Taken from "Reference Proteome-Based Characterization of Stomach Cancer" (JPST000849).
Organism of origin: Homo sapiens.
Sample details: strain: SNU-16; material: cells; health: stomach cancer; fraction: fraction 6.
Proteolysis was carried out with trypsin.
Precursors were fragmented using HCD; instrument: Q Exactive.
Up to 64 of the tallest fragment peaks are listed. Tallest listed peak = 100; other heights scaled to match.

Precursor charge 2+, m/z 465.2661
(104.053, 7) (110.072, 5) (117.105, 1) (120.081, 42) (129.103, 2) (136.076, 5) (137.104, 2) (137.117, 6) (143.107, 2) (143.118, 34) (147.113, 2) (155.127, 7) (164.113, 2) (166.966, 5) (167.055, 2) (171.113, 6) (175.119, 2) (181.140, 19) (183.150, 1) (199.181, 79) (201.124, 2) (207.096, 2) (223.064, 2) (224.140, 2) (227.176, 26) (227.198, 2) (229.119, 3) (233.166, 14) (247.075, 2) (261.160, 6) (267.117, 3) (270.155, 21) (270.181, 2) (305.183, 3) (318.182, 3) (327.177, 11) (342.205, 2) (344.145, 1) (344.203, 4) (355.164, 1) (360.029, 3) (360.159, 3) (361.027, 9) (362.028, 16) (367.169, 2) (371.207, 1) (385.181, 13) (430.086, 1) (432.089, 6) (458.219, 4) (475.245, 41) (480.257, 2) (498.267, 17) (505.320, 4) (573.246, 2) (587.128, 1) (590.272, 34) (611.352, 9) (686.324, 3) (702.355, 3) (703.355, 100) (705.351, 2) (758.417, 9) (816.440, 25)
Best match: LLLDMYR(+6.02)
Confidence: probable
Other possibilities: IILDMYR(+6.02) - outside chance
Modifications: a heavy SILAC label on R7
Monoisotopic mass: 928.5148 Da
Explained intensity: 57%
Bond coverage: 6 of 6
Observed mass: 928.518 Da
Order not shown by the fragments: none
Marked peaks for the first candidate: imm. M at 104.053, imm. Y at 136.076, y1-NH3 at 164.113, y1 at 181.140, a2 at 199.181, int(LD-CO) at 201.124, b2 at 227.176, int(LD) at 229.119, int(DM) at 247.075, y2-NH3 at 327.177, int(LLD) at 342.205, y2 at 344.203, int(LDM) at 360.159, y3-NH3 at 458.219, y3 at 475.245, y4-NH3 at 573.246, y4 at 590.272, y5-NH3 at 686.324, y5 at 703.355, y6 at 816.440